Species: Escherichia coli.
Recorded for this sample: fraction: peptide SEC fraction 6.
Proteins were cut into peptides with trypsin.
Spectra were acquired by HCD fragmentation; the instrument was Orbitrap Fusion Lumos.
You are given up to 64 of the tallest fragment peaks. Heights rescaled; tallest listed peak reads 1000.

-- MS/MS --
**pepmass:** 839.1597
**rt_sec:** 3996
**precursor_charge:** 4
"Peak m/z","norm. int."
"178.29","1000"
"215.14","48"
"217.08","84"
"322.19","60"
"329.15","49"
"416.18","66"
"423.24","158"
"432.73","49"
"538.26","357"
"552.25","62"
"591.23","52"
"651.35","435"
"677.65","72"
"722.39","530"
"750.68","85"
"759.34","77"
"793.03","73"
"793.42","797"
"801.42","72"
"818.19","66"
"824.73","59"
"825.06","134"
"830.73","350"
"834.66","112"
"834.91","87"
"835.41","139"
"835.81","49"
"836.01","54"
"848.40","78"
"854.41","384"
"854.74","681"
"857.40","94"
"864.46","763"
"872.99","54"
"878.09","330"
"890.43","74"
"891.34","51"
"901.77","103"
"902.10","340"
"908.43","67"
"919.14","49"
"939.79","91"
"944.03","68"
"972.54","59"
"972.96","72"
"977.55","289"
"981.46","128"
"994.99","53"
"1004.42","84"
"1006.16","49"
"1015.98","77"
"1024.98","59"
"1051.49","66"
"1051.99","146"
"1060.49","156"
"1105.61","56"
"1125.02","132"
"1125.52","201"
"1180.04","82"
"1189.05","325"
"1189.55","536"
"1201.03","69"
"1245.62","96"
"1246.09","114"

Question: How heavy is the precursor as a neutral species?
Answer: In daltons, 3352.610, from (m/z − 1.00728) × 4.

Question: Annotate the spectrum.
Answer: 322.19 = y(2) | 423.24 = y(3) | 538.26 = y(4) | 651.35 = y(5) | 722.39 = y(6) | 793.42 = y(7) | 864.46 = y(8) | 432.73 = y(8)(2+) | 977.55 = y(9) | 1105.61 = y(10) | 217.08 = b(2) | 591.23 = b(6) | 891.34 = b(9) | 1004.42 = b(10) | 759.34 = b(14)(2+) | 857.40 = b(16)(2+) | 981.46 = b(18)(2+) | 1024.98 = b(19)(2+) | 1060.49 = b(20)(2+) | 1125.02 = b(21)(2+) | 1189.05 = b(22)(2+) | 848.40 = b(16)-18(2+) | 1015.98 = b(19)-18(2+) | 1051.49 = b(20)-18(2+) | 1051.99 = b(20)-17(2+) | 1180.04 = b(22)-18(2+) | 834.66 = p-18(4+) | 834.91 = p-17(4+) | 329.15 = int(AEQ) | 416.18 = int(SAEQ) | 1125.52 = b(21)(2+)+i | 1189.55 = b(22)(2+)+i

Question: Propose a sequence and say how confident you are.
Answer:
1. TDTSDADGQIVEERPVTFSAEQLAAALDTFR [99%]